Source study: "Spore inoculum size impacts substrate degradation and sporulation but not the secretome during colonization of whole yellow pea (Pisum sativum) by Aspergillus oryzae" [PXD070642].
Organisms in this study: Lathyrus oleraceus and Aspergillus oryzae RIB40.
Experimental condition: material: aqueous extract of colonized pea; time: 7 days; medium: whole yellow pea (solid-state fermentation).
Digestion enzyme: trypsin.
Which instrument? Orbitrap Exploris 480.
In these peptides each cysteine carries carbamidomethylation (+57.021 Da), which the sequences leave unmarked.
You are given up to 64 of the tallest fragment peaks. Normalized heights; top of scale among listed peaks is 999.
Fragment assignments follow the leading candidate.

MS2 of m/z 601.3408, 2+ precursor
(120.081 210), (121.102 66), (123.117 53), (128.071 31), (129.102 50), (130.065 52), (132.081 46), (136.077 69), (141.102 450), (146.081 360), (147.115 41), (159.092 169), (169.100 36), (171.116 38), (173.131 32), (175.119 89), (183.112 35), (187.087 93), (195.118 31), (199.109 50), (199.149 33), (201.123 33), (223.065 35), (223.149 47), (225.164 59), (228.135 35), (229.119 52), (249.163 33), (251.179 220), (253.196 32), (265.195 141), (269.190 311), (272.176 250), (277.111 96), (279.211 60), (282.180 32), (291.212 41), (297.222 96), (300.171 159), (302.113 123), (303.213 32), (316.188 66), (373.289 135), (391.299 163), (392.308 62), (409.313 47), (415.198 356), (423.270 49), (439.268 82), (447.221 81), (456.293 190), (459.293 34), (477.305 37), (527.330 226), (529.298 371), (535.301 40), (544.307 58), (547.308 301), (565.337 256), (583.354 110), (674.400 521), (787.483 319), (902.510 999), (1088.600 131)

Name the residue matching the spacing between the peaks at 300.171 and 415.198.
A difference of 115.027 is observed; it matches aspartate (D), residue mass 115.027.

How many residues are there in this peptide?
10 residues in total.

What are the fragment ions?
120.081 (imm. F), 159.092 (imm. W), 175.119 (y1), 201.123 (internal DI-CO), 229.119 (internal DI), 272.176 (a2), 282.180 (internal PAI), 300.171 (b2), 302.113 (internal WD), 415.198 (b3), 439.268 (y4-NH3), 447.221 (internal DIFA), 456.293 (y4), 527.330 (y5), 674.400 (y6), 787.483 (y7), 902.510 (y8)

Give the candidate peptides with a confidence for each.
#1 IWDIFAPAIR, near certain, 99%

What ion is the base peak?
m/z 902.510 is labelled y8, which refers to the last 8 residues (DIFAPAIR), charge 1+.

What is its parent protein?
DNA, SC023 (AO090023000680, Q2UGW9, Aspergillus oryzae), residues 369 to 378.

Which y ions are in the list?
y1, y4, y5, y6, y7 and y8.